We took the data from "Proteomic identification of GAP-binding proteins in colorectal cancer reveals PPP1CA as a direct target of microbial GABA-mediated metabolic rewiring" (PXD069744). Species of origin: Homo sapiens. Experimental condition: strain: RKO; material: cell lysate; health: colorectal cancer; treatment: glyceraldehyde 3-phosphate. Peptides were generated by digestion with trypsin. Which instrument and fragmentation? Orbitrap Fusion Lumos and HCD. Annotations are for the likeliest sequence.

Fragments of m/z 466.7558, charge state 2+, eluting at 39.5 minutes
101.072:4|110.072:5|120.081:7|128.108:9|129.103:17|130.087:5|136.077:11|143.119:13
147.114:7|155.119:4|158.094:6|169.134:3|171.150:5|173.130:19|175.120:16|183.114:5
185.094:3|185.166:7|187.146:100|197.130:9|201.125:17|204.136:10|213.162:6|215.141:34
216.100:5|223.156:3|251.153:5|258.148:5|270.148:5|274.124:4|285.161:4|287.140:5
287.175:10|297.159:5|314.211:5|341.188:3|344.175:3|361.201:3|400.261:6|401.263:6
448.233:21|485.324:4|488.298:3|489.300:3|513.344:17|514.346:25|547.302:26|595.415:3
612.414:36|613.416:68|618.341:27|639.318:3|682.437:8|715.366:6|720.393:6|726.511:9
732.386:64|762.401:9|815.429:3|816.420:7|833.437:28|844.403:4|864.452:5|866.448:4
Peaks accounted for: 158.094 y(1)-NH3+; 173.130 a(2)+; 175.120 y(1)+; 183.114 b(2)-H2O+; 201.125 b(2)+; 258.148 AVS internal; 287.175 a(3)+; 297.159 b(3)-H2O+; 344.175 y(2)-NH3+; 361.201 y(2)+; 448.233 y(3)+; 547.302 y(4)+; 618.341 y(5)+; 732.386 y(6)+; 815.429 y(7)-H2O+; 833.437 y(7)+
Proposed sequence: VTNAVSWR
Probability: 0.99
Modifications: none | Calculated mass: 931.4876 Da | Precursor error: +10.2 ppm | Explained intensity: 33% | Measured neutral mass: 931.497 Da | Specificity: one end was not made by the enzyme